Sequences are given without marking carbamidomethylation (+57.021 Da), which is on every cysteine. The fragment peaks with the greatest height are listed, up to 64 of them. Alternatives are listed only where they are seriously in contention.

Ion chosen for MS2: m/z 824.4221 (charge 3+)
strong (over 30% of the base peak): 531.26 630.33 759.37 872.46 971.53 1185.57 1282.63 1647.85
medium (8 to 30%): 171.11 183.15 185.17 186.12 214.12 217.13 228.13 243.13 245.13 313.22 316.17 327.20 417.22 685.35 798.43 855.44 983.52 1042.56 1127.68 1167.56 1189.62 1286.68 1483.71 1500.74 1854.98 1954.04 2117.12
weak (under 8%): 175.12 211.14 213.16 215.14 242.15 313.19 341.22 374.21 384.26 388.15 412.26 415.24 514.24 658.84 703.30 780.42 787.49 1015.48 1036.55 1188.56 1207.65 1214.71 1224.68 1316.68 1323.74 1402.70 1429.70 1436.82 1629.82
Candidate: AVGLASADLGGASDPFAVIEVNNQR
P(correct): 99%
Modified residues: none; Chemical formula: C106H171N31O37; Share of listed intensity explained: 75%; Cleavages seen: 17 of 24; Organism: Nematostella vectensis; Observed mass: 2470.244 Da
Peak annotations: b2 = 171.11; y1 = 175.12; int(VI-CO) = 185.17; int(VN-CO) = 186.12; int(VI) = 213.16; int(VN) = 214.12; int(IE-CO) = 215.14; int(PF-CO) = 217.13; b3 = 228.13; int(GLA) = 242.15; int(IE) = 243.13; int(PF) = 245.13; a4 = 313.22; int(PFA) = 316.17; b4 = 341.22; a5 = 384.26; b5 = 412.26; int(PFAV) = 415.24; y3 = 417.22; y4-NH3 = 514.24; y4 = 531.26; y5 = 630.33; b8 = 685.35; y6 = 759.37; b9-H2O = 780.42; b9 = 798.43; y7 = 872.46; y8 = 971.53; b12 = 983.52; y9 = 1042.56; b14-H2O = 1167.56; b14 = 1185.57; y10 = 1189.62; b15 = 1282.63; y11 = 1286.68; b16 = 1429.70; b17 = 1500.74

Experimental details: This sample is of Nematostella vectensis origin. Protein digestion was performed with trypsin. Run on Q Exactive. Peaks come from MaxQuant's processed lists, in which most multiply charged fragments are given as 1+.